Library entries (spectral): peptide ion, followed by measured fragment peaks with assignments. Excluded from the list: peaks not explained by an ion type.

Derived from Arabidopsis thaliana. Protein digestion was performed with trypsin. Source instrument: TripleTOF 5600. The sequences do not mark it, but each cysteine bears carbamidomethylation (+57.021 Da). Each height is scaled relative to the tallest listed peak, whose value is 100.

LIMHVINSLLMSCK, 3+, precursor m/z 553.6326
mz=525.212 | I=100 | ion=y4
mz=638.306 | I=95 | ion=y5
mz=307.139 | I=69 | ion=y2
mz=394.176 | I=62 | ion=y3
mz=594.340 | I=62 | ion=b5
mz=908.520 | I=59 | ion=b8
mz=269.104 | I=47 | ion=internal MH
mz=890.480 | I=42 | ion=b8-18
mz=368.176 | I=37 | ion=internal MHV
mz=110.070 | I=36 | ion=Imm-H
mz=147.114 | I=26 | ion=y1
mz=481.256 | I=26 | ion=internal IMHV
mz=1003.581 | I=26 | ion=b9-18
mz=1021.576 | I=26 | ion=b9
mz=199.182 | I=21 | ion=a2
mz=237.134 | I=21 | ion=internal HV
mz=707.425 | I=21 | ion=b6
mz=821.468 | I=21 | ion=b7
mz=411.237 | I=16 | ion=b7^2
mz=716.867 | I=16 | ion=y12^2
mz=566.344 | I=10 | ion=a5
mz=1164.589 | I=5 | ion=y10
How sure: 99%

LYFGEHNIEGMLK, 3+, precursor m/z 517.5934
mz=637.816 | I=100 | ion=y11^2
mz=136.074 | I=81 | ion=Imm-Y
mz=249.158 | I=74 | ion=a2
mz=110.070 | I=37 | ion=Imm-H
mz=564.284 | I=29 | ion=y10^2
mz=719.342 | I=29 | ion=y12^2
mz=448.256 | I=22 | ion=y4
mz=129.104 | I=22 | ion=y1-18
mz=147.112 | I=22 | ion=y1
mz=120.079 | I=18 | ion=Imm-F
mz=277.154 | I=18 | ion=b2
mz=130.086 | I=15 | ion=y1-17
mz=252.107 | I=15 | ion=internal HN
mz=471.250 | I=15 | ion=y8^2
mz=577.294 | I=11 | ion=y5
mz=690.387 | I=11 | ion=y6
mz=1291.593 | I=8 | ion=b11
How sure: 99%

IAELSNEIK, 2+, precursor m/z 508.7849
mz=832.447 | I=100 | ion=y7
mz=903.480 | I=100 | ion=y8
mz=703.399 | I=42 | ion=y6
mz=590.322 | I=37 | ion=y5
mz=185.125 | I=24 | ion=b2
mz=157.132 | I=17 | ion=a2
mz=314.170 | I=14 | ion=b3
mz=814.436 | I=10 | ion=y7-18
mz=260.199 | I=8 | ion=y2
mz=444.209 | I=8 | ion=internal ELSN
mz=371.224 | I=6 | ion=y3-18
mz=503.285 | I=6 | ion=y4
mz=147.115 | I=4 | ion=y1
mz=129.102 | I=3 | ion=y1-18
mz=130.085 | I=3 | ion=y1-17
mz=686.365 | I=2 | ion=y6-17
mz=885.473 | I=2 | ion=y8-18
mz=815.417 | I=2 | ion=y7-17
mz=757.375 | I=2 | ion=b7
How sure: 99%